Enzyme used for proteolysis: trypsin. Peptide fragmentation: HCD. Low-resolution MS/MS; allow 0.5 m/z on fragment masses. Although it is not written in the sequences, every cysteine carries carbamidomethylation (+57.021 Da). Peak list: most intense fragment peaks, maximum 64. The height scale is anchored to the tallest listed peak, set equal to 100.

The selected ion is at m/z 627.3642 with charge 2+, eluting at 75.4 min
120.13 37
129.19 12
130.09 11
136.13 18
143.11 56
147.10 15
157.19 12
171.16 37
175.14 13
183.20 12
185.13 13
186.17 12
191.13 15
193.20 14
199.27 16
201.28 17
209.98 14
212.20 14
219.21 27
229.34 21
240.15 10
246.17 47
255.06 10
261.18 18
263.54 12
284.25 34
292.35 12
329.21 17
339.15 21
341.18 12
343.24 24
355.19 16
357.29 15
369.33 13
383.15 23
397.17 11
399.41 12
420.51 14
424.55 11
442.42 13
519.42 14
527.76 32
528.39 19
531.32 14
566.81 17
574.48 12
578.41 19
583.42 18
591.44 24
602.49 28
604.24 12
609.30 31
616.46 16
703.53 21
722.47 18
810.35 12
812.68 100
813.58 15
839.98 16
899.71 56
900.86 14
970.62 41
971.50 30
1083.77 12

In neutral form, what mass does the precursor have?
Evaluating 2 × (m/z − 1.00728) gives 1252.714 Da.

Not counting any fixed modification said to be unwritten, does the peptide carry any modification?
No, nothing to report.

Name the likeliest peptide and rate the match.
AVIASPLAGLDAR
Chance of being right: 99%

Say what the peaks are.
- y8, 812.68
- y9, 899.71
- a2, 143.11
- y2, 246.17
- y10, 970.62
- b2, 171.16
- b3, 284.25
- y10 13C, 971.50
- y6, 602.49
- y3-18, 343.24
- b4, 355.19
- y8 13C, 813.58
- y9 13C, 900.86
- y5, 531.32
- b5, 442.42
- y1, 175.14
- y1-18, 157.19
- y11, 1083.77

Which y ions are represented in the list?
y1, y2, y5, y6, y8, y9, y10 and y11.